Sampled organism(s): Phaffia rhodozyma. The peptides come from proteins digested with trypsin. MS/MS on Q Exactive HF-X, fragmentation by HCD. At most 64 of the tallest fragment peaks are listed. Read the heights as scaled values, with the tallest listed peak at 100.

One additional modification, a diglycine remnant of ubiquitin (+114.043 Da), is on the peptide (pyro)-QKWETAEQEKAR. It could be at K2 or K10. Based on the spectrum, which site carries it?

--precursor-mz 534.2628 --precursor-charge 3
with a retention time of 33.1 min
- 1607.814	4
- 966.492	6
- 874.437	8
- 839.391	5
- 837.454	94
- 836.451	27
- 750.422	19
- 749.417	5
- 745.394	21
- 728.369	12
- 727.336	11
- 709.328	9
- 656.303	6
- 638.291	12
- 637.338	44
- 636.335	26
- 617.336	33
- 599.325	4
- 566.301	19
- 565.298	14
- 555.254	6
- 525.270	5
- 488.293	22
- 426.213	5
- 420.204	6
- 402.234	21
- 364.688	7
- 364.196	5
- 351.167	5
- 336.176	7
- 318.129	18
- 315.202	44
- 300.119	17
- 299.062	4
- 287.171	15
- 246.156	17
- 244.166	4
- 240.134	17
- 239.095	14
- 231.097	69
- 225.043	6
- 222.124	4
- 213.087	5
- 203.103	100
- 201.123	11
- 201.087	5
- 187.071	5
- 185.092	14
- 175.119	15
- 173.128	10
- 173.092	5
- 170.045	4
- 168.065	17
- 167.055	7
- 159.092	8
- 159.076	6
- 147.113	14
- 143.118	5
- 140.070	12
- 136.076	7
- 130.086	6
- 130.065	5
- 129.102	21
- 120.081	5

It is K10, and not K2, that fits y3 at 488.293, y4 at 617.336 and y5 at 745.394. Localized to K10: (pyro)-QKWETAEQEK(gg)AR.

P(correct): 99%
Peaks accounted for:
  159.092 W immonium
  175.119 y1
  222.124 b2-H2O
  240.134 b2
  246.156 y2
  364.196 y5-H2O++
  364.688 y5-NH3++
  426.213 b3
  488.293 y3
  555.254 b4
  599.325 y4-H2O
  617.336 y4
  638.291 b5-H2O
  656.303 b5
  709.328 b6-H2O
  727.336 b6
  728.369 y5-NH3
  745.394 y5
  874.437 y6
Likely also present: TESLAYSPAK (2+), giving y1 147.113, b2 231.097, y3 315.202, b3 318.129, y4 402.234, y5 565.298, y6 636.335, y7 749.417, y8 836.451